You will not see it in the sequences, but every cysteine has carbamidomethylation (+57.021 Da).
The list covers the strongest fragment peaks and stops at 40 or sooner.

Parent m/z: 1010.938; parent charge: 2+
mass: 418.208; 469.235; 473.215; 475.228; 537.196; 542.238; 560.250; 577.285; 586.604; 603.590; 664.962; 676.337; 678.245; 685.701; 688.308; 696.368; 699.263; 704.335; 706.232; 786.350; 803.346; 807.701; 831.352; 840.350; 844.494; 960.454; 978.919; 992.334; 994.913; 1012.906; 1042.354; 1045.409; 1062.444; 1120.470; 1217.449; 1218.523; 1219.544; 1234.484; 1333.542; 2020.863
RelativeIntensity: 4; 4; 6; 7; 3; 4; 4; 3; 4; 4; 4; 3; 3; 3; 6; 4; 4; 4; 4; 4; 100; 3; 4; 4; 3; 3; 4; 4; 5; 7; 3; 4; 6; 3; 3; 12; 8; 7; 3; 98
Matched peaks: 418.208 [y3 +QDR] | 803.346 [y6 +PQC] | 1234.484 [y10] | 1333.542 [y11 +V] | 473.215 [b4] | 560.250 [b5 +S] | 688.308 [b6 +Q] | 1062.444 [b9 +VCD] | 1218.523 [b11 +GV] | 1217.449 [y10-NH3] | 542.238 [b5-H2O] | 1045.409 [b9-NH3] | 2020.863 [p]
Match: CIAQSQVCDGVPQCQDR
Reliability: 90%
Runners-up: -
Molecular formula: C78H129N27O30S3
Calculated mass: 2019.8561 Da
Backbone bonds with an ion: 7 of 16
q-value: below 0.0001
From protein: Very low-density lipoprotein receptor-like (lrp13, A0A8C9ZWA4)
Residues: 227-243

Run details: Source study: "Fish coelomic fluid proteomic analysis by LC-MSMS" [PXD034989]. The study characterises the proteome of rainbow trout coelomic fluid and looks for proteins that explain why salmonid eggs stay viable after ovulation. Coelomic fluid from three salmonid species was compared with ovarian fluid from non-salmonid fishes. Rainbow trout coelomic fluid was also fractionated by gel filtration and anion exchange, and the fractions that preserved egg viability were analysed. Digestion enzyme: trypsin. MS instrument: timsTOF Pro.